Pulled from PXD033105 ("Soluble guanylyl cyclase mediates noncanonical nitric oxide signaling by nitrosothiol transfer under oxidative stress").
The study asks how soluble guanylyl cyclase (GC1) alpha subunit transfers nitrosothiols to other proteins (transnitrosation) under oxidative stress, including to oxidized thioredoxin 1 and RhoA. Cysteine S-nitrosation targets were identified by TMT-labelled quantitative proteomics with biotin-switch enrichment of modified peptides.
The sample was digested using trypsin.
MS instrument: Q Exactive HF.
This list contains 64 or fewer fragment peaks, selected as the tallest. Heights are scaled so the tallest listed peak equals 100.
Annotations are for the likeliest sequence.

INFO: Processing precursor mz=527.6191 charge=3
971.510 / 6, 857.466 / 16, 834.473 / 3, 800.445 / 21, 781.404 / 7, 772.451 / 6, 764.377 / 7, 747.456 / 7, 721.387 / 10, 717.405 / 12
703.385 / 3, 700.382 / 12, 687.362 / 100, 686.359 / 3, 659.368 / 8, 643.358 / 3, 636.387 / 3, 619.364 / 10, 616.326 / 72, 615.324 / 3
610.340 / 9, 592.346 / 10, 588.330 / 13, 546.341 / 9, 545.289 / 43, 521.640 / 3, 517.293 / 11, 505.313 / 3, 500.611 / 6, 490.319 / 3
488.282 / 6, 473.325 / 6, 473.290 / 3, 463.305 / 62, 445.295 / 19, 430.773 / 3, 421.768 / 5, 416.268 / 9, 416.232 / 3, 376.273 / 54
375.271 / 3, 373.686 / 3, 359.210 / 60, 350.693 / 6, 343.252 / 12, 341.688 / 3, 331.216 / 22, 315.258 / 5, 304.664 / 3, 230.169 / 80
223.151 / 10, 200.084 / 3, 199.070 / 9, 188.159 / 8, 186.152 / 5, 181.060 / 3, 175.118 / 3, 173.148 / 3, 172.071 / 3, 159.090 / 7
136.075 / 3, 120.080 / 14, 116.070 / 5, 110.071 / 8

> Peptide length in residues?
Residue count: 10.

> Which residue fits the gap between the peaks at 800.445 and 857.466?
Gap of 57.021 observed, consistent with residue mass 57.021 for glycine (G).

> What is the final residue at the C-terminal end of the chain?
K (lysine).

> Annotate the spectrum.
Imm-W at 159.090 | int(GN) at 172.071 | y2-H2O²⁺ at 223.151 | intact tag at 230.169 | a1 at 331.216 | b1 at 359.210 | y1 at 376.273 | y2-H2O at 445.295 | y2 at 463.305 | a2 at 517.293 | b2 at 545.289 | y3-CH4SO at 546.341 | a3 at 588.330 | y3 at 610.340 | b3 at 616.326 | a4 at 659.368 | b4 at 687.362 | y5-CH4SO at 717.405 | y5-NH3 at 764.377 | a5 at 772.451 | y5 at 781.404 | b5 at 800.445 | b6 at 857.466 | b7 at 971.510

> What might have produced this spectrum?
(tmt)-EWAALGNM(ox)SK(tmt) (0.99)

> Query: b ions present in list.
b1, b2, b3, b4, b5, b6 and b7.

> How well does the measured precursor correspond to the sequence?
We calculate m/z 527.6217, so the error is -5.0 ppm.